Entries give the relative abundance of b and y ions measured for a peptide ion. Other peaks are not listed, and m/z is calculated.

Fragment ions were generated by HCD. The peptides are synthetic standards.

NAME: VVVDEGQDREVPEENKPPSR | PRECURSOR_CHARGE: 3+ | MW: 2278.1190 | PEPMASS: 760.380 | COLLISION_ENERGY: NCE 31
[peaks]
1226.601 (112) (b11)
1152.601 (11) (y10)
1127.533 (67) (b10)
1090.533 (112) (y19^2+)
1053.532 (225) (y9)
1040.998 (999) (y18^2+)
991.464 (517) (y17^2+)
956.480 (34) (y8)
933.951 (314) (y16^2+)
869.429 (236) (y15^2+)
840.919 (22) (y14^2+)
827.437 (56) (y7)
776.889 (22) (y13^2+)
727.362 (45) (b7)
719.376 (123) (y12^2+)
698.394 (67) (y6)
584.352 (34) (y5)
576.804 (11) (y10^2+)
564.270 (34) (b10^2+)
527.270 (213) (y9^2+)
456.257 (359) (y4)
414.222 (22) (y7^2+)
413.239 (22) (b4)
359.204 (22) (y3)
349.701 (22) (y6^2+)
298.213 (34) (b3)
228.632 (11) (y4^2+)
199.144 (483) (b2)
175.119 (34) (y1)

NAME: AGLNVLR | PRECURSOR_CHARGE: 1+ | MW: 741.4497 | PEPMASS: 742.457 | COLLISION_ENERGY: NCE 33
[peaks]
568.345 (190) (b6)
455.261 (609) (b5)
387.271 (90) (y3)
356.193 (639) (b4)
288.203 (180) (y2)
242.150 (140) (b3)
175.119 (999) (y1)

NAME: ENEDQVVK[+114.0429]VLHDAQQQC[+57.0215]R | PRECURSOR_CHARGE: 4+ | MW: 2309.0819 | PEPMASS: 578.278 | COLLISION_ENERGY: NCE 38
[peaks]
1254.601 (190) (y10)
1155.532 (460) (y9)
1042.448 (609) (y8)
905.389 (999) (y7)
847.941 (140) (y13^2+)
798.407 (380) (y12^2+)
790.362 (719) (y6)
748.873 (549) (y11^2+)
719.325 (350) (y5)
627.804 (300) (y10^2+)
616.221 (90) (b5)
591.267 (579) (y4)
578.286 (440) (b9^2+)
521.728 (549) (y8^2+)
488.162 (80) (b4)
463.208 (639) (y3)
373.135 (160) (b3)
335.150 (360) (y2)
244.093 (539) (b2)
175.119 (340) (y1)